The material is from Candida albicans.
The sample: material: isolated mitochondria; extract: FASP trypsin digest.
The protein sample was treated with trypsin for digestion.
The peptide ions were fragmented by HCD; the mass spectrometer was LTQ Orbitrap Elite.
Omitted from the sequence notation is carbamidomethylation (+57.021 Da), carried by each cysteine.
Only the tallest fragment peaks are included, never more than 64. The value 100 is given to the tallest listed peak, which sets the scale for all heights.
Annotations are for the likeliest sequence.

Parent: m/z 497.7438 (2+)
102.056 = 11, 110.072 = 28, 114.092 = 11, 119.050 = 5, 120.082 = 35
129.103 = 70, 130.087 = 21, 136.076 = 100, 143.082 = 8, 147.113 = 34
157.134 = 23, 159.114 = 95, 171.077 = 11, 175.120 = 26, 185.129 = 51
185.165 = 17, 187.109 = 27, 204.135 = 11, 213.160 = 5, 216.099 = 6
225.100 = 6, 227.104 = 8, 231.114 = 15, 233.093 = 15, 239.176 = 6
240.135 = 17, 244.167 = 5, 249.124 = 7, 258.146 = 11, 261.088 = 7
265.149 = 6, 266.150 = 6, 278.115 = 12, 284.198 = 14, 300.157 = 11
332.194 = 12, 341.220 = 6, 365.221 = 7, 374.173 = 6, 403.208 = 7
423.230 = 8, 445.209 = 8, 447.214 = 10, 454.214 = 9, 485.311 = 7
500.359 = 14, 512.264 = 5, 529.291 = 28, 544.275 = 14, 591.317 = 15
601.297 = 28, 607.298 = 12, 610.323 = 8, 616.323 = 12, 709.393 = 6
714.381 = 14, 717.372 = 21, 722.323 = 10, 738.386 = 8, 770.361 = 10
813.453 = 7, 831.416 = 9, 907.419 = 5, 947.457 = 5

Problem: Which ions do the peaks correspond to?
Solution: 175.120 -> y1 +R; 529.291 -> y4 +PWA; 265.149 -> y4^2; 616.323 -> y5 +S; 717.372 -> y6 +T; 831.416 -> y7 +N; 278.115 -> b2 +YN; 512.264 -> y4-NH3; 261.088 -> b2-NH3; 136.076 -> imm. Y

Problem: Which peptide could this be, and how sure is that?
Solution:
* YNTSPWAR | secure

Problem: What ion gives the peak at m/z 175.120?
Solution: Assignment for m/z 175.120: y1, i.e. the last residue (R), charge 1+.

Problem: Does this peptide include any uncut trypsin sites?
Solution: Missed sites: 0.

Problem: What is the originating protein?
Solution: ATPase synthesis protein 25, mitochondrial (ATP25, Q59UH7), residues 564 to 571.